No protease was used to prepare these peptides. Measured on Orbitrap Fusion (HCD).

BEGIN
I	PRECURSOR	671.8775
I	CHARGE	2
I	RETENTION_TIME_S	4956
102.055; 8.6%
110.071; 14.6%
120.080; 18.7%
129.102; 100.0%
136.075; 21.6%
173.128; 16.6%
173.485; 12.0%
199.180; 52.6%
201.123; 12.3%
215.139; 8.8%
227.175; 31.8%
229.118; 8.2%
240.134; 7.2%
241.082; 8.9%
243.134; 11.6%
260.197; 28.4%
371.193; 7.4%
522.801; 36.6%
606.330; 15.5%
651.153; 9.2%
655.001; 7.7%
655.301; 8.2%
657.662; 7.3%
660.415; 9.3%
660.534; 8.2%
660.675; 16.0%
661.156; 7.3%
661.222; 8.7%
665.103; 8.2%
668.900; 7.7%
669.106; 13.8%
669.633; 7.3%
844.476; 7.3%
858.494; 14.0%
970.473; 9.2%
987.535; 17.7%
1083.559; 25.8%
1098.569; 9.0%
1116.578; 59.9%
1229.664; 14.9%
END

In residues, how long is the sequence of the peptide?
11 residues in total.

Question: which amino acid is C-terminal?
Leucine or isoleucine, symbol L/I.

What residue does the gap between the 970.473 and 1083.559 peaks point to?
Peak-to-peak difference 113.086; matches leucine or isoleucine (L/I), residue mass 113.084.

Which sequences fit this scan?
ILEEDLEQIKL
How sure: high

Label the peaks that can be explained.
102.06 [E immonium]; 199.18 [a2+]; 227.18 [b2+]; 260.20 [y2+]; 371.19 [internal-LEQ]; 606.33 [b10++]; 858.49 [y7+]; 970.47 [b8+]; 987.54 [y8+]; 1083.56 [b9+]; 1098.57 [y9-H2O+]; 1116.58 [y9+]; 1229.66 [y10+]

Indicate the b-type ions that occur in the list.
b2, b8, b9 and b10.

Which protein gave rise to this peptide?
Centrosome-associated protein CEP250 (CEP250, Q9BV73), residues 1680 to 1690.

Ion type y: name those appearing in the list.
y2, y7, y8, y9 and y10.

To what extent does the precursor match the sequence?
A theoretical m/z of 671.8769 puts the error at +1.0 ppm.